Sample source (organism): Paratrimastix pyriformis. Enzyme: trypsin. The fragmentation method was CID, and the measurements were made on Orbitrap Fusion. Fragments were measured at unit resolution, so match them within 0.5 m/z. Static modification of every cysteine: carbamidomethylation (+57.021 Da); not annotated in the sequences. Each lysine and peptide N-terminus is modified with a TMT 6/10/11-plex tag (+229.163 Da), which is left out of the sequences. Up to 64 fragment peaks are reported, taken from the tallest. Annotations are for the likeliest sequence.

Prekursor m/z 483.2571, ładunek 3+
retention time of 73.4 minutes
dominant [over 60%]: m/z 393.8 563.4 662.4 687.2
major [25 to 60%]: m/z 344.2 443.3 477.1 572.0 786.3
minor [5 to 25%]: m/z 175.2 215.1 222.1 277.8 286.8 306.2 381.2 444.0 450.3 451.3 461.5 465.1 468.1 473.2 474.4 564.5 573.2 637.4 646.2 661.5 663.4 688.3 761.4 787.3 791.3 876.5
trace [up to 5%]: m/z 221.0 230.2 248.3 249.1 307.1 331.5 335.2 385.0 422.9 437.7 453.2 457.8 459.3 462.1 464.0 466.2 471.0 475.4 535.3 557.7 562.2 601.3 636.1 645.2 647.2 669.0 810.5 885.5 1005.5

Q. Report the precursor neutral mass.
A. The m/z less the proton mass (1.00728), all multiplied by 3, is 1446.749 Da.

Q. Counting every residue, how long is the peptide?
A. 10 residues in total.

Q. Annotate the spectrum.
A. 175.2 [y1+]; 306.2 [y2+]; 286.8 [y4++]; 687.2 [y5+]; 344.2 [y5++]; 786.3 [y6+]; 393.8 [y6++]; 885.5 [y7+]; 450.3 [b2+]; 563.4 [b3+]; 662.4 [b4+]; 761.4 [b5+]; 381.2 [b5++]; 876.5 [b6+]; 1005.5 [b7+]; 637.4 [b9++]; 535.3 [a3+]; 443.3 [y3+ or y7++]; 572.0 [b8++ or y4+]; 477.1 [prec-H2O+++]; 564.5 [b3+ 13C]; 663.4 [b4+ 13C]; 688.3 [y5+ 13C]; 787.3 [y6+ 13C]

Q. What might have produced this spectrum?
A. GYLVVDEHMR - 0.99

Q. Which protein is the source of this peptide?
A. Coenzyme A disulfide reductase (PAPYR_10563, A0ABQ8U5N0), residues 325 to 334.

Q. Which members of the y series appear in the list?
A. y1, y2, y4, y5, y6 and y7.

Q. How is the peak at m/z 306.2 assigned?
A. It is y2+ at m/z 306.2: the last 2 residues (MR), charge 1+.

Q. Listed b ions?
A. b2, b3, b4, b5, b6, b7 and b9.